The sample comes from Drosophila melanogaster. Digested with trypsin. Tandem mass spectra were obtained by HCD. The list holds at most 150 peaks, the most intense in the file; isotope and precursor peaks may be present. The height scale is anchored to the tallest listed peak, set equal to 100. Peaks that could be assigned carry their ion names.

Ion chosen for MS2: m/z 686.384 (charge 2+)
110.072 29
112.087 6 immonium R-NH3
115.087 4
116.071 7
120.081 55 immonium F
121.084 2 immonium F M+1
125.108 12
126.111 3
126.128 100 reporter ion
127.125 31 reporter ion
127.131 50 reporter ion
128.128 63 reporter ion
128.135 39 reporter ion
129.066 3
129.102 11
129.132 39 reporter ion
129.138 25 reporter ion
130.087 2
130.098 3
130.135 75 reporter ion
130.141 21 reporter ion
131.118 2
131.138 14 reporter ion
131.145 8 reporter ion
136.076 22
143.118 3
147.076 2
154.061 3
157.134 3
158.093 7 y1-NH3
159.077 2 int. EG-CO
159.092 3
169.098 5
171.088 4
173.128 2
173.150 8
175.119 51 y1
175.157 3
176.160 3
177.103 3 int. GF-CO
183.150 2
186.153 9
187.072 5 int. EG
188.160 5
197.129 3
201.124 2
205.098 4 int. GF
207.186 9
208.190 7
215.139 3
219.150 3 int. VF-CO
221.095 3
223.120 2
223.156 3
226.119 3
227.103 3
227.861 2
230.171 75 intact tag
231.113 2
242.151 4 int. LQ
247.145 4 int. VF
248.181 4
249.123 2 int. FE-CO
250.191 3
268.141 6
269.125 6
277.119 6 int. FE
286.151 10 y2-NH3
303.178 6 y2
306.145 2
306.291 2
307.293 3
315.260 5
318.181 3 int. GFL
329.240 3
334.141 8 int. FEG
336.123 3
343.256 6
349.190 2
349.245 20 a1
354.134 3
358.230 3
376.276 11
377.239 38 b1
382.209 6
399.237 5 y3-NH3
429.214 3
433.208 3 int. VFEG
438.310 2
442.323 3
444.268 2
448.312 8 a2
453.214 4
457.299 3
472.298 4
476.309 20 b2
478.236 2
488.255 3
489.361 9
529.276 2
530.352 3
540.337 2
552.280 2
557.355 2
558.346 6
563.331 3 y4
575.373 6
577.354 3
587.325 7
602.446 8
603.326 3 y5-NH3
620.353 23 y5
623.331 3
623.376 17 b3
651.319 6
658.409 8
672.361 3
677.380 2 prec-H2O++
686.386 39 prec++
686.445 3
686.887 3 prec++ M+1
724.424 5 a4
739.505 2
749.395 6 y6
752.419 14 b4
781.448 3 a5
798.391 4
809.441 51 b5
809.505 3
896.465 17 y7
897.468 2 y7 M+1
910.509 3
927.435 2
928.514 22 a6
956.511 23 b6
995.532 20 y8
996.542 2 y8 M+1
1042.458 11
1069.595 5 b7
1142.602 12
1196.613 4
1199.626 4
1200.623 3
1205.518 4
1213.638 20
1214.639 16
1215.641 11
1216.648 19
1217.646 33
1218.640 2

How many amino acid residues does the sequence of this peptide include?
Residues: 9.

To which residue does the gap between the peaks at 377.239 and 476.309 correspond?
Gap of 99.070 observed, consistent with residue mass 99.068 for valine (V).

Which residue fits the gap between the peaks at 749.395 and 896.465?
Subtraction gives 147.070, which matches the residue mass of phenylalanine (F) (147.068).

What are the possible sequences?
[TMT6plex]-FVFEGFLQR
Confidence: 0.99

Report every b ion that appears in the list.
b1, b2, b3, b4, b5, b6 and b7.

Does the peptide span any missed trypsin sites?
No missed cleavages.